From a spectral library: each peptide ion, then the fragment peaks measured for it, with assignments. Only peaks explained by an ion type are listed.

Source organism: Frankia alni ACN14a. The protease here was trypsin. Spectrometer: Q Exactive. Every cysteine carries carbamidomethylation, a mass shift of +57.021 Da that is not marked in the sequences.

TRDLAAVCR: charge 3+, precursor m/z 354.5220
86.097  72 Imm-L/I
112.087  9 Imm-R-17
133.043  11 Imm-C(cam)
143.118  27 internal-AV-28
158.093  10 y1-17
171.113  8 internal-AV
175.119  66 y1
217.613  12 y3^2+
241.129  9 b2-17
318.123  29 y2-17
335.150  92 y2
373.183  76 b3
434.218  77 y3
458.272  23 a4
486.267  74 b4
505.255  100 y4
529.309  28 a5
557.304  64 b5
576.295  15 y5
600.346  16 a6
628.342  26 b6
Match confidence: 99%

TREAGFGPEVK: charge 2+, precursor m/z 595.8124
84.081  29 Imm-K-17
129.102  63 y1-18
130.086  41 y1-17
147.113  74 y1
227.102  15 internal-PE
241.131  10 b2-17
246.181  51 y2
284.124  9 internal-GPE
359.204  11 a3
408.702  9 b8^2+
473.225  7 b9^2+
529.300  9 y5
662.325  17 b6
719.348  53 b7
917.448  22 a9
945.443  100 b9
1044.513  18 b10
Match confidence: 99%

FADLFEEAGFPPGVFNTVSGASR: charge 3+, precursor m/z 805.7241
175.119  20 y1
300.156  18 internal-ADL
334.140  14 b3
477.244  22 y5
576.312  17 y6
596.310  16 y12^2+
636.324  15 y13-17^2+
644.837  100 y13^2+
677.359  15 y7
791.403  21 y8
938.470  33 y9
980.431  10 b9
1094.561  11 y11
1191.614  31 y12
1288.670  16 y13
Match confidence: 99%

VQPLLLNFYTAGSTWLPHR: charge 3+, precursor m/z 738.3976
159.092  24 Imm-W
175.119  82 y1
211.108  43 b2-17
228.135  81 b2
324.228  47 internal-PLL
409.231  100 y3
522.318  27 y4
708.392  25 y5
809.449  21 y6
953.495  54 y8
1024.532  44 y9
1125.583  62 y10
1288.645  44 y11
1549.748  26 y13
Match confidence: 99%

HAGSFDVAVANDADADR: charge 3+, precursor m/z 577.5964
143.118  16 internal-VA-28
171.113  13 internal-VA
175.119  42 y1
209.104  24 b2
357.664  17 b7^2+
361.183  39 y3
393.184  17 b8^2+
476.210  22 y4
547.248  53 y5
615.253  85 b6
662.273  28 y6
714.322  68 b7
776.315  61 y7
785.359  100 b8
830.325  22 y8-17
847.355  86 y8
884.425  14 b9
946.426  25 y9
Match confidence: 99%

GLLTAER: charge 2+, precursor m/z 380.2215
86.097  100 Imm-L/I
102.056  3 Imm-E
112.088  4 Imm-R-17
143.118  73 a2
158.093  4 y1-17
171.113  23 b2
175.119  31 y1
187.144  17 internal-LT-28
197.129  3 internal-LT-18
215.139  9 internal-LT
284.197  3 b3
286.164  3 y5-18^2+
287.136  2 y2-17
375.199  18 y3
476.247  51 y4
571.320  8 y5-18
589.330  33 y5
Match confidence: 95%